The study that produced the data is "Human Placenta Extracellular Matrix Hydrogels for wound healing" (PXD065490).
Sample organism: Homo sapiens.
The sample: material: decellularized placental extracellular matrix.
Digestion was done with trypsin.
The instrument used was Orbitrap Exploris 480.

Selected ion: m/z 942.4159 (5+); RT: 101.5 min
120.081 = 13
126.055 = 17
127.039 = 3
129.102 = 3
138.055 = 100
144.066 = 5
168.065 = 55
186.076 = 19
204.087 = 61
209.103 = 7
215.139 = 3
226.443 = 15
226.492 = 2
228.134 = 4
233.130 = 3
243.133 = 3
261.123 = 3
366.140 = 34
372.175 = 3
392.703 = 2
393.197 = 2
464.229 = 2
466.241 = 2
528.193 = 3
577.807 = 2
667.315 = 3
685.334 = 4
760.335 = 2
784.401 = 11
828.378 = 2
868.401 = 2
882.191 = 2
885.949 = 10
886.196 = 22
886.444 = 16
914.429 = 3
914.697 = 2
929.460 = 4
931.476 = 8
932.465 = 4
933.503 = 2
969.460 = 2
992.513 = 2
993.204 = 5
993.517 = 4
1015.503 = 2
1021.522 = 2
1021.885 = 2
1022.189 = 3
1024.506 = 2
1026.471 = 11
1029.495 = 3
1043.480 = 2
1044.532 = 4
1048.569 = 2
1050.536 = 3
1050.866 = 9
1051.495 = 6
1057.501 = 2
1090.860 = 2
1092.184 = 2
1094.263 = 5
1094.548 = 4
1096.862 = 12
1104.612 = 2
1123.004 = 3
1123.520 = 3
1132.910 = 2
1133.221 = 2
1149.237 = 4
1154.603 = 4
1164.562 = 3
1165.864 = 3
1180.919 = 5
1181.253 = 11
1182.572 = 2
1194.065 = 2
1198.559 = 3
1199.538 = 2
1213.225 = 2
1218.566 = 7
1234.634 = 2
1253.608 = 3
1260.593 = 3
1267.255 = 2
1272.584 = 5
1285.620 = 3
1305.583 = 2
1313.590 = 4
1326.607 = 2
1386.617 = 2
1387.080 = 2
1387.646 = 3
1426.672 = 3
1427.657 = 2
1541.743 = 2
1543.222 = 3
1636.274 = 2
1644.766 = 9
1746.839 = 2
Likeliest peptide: HAELSFVFLTDGVTGN[+1622.5816]DSLHESAHSMRK
Probability: 90%
Other candidates: none
Modified residues: an N-glycan of composition HexNAc4Hex5 on N16
Matched intensity: 57%
Backbone bonds with an ion: 6 of 27
From protein: Collagen alpha-2(VI) chain (COL6A2, P12110)
Protein's organism: Homo sapiens
Observed mass: 4707.043 Da
Assignments: 120.08: imm. F, 129.10: y1-H2O, 138.06: HexNAc fragment, 144.07: HexNAc fragment, 168.07: HexNAc-2H2O, 186.08: HexNAc-H2O, 204.09: HexNAc, 209.10: b2, 215.14: internal LT, 243.13: internal EL, 366.14: HexHexNAc, 392.70: b7++, 464.23: y8-H2O++, 466.24: b8++, 528.19: Hex2HexNAc, 667.32: b6-H2O, 685.33: b6, 784.40: b7, 931.48: b8, 1044.53: b9, 1096.86: Y1+++, 1164.56: Y2+++, 1218.57: Y3+++, 1272.58: Y4+++, 1326.61: b25++, 1543.22: Y0++, 1644.77: Y1++